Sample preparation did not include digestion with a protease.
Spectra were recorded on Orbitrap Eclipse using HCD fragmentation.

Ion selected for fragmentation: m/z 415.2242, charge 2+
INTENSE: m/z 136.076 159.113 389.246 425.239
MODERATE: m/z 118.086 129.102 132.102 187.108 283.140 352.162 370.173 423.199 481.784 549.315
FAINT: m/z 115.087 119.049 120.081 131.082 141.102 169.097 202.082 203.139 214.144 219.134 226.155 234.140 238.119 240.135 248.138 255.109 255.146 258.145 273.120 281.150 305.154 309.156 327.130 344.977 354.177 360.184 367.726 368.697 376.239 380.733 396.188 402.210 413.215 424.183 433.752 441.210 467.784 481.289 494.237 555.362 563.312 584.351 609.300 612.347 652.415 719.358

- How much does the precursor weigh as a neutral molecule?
  828.434 Da, found by subtracting 1.00728 from the m/z and multiplying the difference by 2.

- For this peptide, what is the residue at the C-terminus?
  L/I (leucine or isoleucine).

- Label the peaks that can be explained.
  y1+ +L: 132.102
y2+ +A: 203.139
b2+ +SV: 187.108
b3+ +A: 258.145
b2-H2O+: 169.097
b3-H2O+: 240.135
b7-H2O+: 609.300
a2+: 159.113

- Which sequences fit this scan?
  SVAPANSAL
Chance of being right: 90%

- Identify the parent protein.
  PDZ and LIM domain protein 5 (PDLIM5, Q96HC4), residues 385 to 393.

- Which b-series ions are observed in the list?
  b2 and b3.